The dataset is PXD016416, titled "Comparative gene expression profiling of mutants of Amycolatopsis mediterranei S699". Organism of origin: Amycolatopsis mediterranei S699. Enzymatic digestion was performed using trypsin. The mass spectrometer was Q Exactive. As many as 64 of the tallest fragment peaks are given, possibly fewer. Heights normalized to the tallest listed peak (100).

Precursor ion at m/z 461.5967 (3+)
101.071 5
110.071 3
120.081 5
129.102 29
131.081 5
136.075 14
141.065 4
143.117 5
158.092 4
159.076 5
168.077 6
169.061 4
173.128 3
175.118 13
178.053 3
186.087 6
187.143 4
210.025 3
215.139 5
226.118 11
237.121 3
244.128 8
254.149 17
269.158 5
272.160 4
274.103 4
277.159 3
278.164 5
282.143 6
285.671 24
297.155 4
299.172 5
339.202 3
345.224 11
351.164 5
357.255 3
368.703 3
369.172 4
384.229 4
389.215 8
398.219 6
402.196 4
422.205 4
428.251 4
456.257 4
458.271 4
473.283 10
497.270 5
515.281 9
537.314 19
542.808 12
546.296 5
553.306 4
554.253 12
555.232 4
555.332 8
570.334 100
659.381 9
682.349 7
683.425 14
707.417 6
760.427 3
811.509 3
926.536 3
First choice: QGISADKLPQAVR (confident, 99%)
Formula: C59H103N19O19
Share of listed intensity explained: 66%
Taxon: Amycolatopsis mediterranei
Precursor neutral mass: 1381.768 Da
Residues whose order the peaks leave open: Q1-G2, S4-A5, A11-V12
Annotated peaks: {"a1": 101.071, "internal SA-CO": 131.081, "internal SA-H2O": 141.065, "a2": 158.092, "internal SA": 159.076, "b2-H2O": 168.077, "b2-NH3": 169.061, "y1": 175.118, "b2": 186.087, "internal PQ": 226.118, "internal DK": 244.128, "internal ISA-H2O": 254.149, "internal ISA": 272.160, "internal SAD": 274.103, "y5-NH3^2": 277.159, "b3-NH3": 282.143, "y5^2": 285.671, "internal PQA": 297.155, "b3": 299.172, "internal LPQ": 339.202, "y3": 345.224, "b4-NH3": 369.172, "b8-H2O^2": 398.219, "internal SADK": 402.196, "internal ADKL": 428.251, "y4-NH3": 456.257, "y4": 473.283, "y10^2": 542.808, "b11-H2O^2": 546.296, "y5-NH3": 553.306, "b6-H2O": 554.253, "y5": 570.334, "b7-H2O": 682.349, "y6": 683.425, "y7": 811.509, "y8": 926.536}